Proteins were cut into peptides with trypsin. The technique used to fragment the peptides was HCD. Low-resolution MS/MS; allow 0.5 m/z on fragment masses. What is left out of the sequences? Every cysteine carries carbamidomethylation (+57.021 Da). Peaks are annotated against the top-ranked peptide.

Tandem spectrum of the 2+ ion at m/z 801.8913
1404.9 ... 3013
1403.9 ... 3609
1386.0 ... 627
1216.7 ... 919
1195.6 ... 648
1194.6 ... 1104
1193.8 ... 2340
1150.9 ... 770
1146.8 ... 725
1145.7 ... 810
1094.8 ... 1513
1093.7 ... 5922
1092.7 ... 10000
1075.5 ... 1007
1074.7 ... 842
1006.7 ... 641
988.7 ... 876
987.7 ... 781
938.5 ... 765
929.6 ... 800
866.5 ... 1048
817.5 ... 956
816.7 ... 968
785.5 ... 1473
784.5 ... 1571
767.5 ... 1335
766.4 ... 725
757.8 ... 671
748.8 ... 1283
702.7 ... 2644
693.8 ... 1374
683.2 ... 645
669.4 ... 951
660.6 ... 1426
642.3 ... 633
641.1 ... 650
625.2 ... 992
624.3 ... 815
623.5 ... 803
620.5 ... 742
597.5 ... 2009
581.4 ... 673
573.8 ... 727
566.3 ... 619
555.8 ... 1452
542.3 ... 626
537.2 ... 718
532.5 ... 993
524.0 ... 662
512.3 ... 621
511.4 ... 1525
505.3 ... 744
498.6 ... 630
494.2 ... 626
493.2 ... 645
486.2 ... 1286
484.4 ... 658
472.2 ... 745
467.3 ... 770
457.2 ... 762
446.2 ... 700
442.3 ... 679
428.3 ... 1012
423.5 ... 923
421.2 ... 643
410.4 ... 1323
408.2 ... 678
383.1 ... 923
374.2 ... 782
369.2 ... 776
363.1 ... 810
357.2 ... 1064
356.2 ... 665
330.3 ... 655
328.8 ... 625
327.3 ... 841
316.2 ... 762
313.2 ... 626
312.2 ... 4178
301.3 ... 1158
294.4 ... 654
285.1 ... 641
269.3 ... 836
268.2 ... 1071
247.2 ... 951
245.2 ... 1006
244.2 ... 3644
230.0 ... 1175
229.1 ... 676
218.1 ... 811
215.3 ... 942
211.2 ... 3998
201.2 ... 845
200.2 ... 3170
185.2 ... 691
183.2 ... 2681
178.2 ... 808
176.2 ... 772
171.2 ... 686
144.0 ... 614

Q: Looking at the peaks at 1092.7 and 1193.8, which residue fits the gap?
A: Peak-to-peak difference 101.1; matches threonine (T), residue mass 101.0.

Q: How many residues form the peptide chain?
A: Residue count: 14.

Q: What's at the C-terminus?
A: Arginine (R)

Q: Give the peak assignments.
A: y3 (423.5); y5 (623.5); y7 (866.5); y8++ (498.6); y9 (1092.7); y10 (1193.8); y10++ (597.5); y12 (1403.9); y12++ (702.7); b2 (200.2); b4 (410.4); b5 (511.4); y9-NH3 (1075.5); b2-NH3 (183.2); b5 13C (512.3); y9 13C (1093.7); y10 13C (1194.6); y12 13C (1404.9)

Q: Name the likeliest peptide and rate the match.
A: AQPLTPEQDAEFTR (near certain)